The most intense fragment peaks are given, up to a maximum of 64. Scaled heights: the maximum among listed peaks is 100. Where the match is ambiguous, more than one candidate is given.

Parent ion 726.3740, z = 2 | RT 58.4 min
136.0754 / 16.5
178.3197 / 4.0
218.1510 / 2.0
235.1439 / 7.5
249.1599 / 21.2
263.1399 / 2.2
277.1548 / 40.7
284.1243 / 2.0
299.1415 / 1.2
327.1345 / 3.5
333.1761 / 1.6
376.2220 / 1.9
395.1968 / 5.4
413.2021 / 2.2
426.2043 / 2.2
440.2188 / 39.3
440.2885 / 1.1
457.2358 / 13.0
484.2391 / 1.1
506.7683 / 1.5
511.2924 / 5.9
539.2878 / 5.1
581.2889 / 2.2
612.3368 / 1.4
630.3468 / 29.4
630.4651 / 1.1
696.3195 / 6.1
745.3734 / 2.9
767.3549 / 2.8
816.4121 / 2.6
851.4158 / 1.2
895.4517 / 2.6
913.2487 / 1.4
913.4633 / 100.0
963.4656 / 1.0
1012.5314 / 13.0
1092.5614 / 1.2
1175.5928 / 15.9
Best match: LYYVPADPSLDAK
Probability: 99%
Mods: none; Theoretical neutral mass: 1450.7344 Da; Matched intensity: 92%; Bonds covered: 8 of 12; Protein: Glycogen debranching enzyme (FGENESH: predicted gene_2.643, A0A0K3C9R9); Position in protein: 1387-1399; Measured neutral mass: 1450.733 Da
Matched peaks:
- 136.08: immonium Y
- 218.15: y2
- 235.14: int. YV-CO
- 249.16: a2
- 263.14: int. YV
- 277.15: b2
- 284.12: int. PAD
- 299.14: int. YY-CO
- 327.13: int. YY
- 333.18: y3
- 413.20: int. DPSL
- 426.20: int. YYV
- 440.22: b3
- 457.24: y9^2
- 484.24: int. PSLDA
- 506.77: y10^2
- 511.29: a4
- 539.29: b4
- 612.34: y6-H2O
- 630.35: y6
- 745.37: y7
- 816.41: y8
- 895.45: y9-H2O
- 913.46: y9
- 1012.53: y10
- 1175.59: y11

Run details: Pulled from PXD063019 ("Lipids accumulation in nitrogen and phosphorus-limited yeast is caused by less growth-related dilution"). Organisms in this study: Yarrowia lipolytica and Rhodotorula toruloides. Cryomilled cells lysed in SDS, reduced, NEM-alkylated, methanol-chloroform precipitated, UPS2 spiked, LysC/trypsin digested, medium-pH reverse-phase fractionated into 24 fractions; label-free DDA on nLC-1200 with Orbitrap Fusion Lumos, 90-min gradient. The sample: strain: IFO0880; material: cells; method: label-free data-dependent acquisition, Orbitrap Fusion Lumos. Digestion enzyme: trypsin. Peptides were fragmented with HCD.